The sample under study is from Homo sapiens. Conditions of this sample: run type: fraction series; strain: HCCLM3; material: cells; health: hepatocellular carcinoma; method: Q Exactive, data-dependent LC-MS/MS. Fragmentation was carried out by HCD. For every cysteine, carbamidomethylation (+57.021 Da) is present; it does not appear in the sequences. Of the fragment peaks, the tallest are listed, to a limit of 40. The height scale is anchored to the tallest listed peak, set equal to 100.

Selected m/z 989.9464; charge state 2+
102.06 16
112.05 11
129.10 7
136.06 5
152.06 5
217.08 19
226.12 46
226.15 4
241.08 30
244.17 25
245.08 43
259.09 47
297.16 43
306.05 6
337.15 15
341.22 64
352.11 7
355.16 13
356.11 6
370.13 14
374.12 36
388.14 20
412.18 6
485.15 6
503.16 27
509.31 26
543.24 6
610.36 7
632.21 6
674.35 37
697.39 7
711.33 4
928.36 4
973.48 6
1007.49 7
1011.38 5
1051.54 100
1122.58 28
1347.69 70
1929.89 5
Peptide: DEEEEPQAPQESTPAPPK
Confidence: 99%
Calculated monoisotopic mass: 1977.8803 Da; Precursor mass error: -1.1 ppm; Cleavages seen: 11 of 17; Protein's organism: Homo sapiens
Explained peaks: imm(E) at 102.06 | y1-H2O at 129.10 | a2 at 217.08 | int PQ at 226.12 | y2-H2O at 226.15 | int EE-H2O at 241.08 | y2 at 244.17 | b2 at 245.08 | int EE at 259.09 | int PQA at 297.16 | int EPQ-H2O at 337.15 | y3 at 341.22 | int EPQ at 355.16 | b3-H2O at 356.11 | int EEE-H2O at 370.13 | b3 at 374.12 | int EEE at 388.14 | b4-H2O at 485.15 | b4 at 503.16 | y5 at 509.31 | int PQEST at 543.24 | y6 at 610.36 | b5 at 632.21 | y13²⁺ at 674.35 | y7 at 697.39 | b8 at 928.36 | y10 at 1051.54 | y11 at 1122.58 | y13 at 1347.69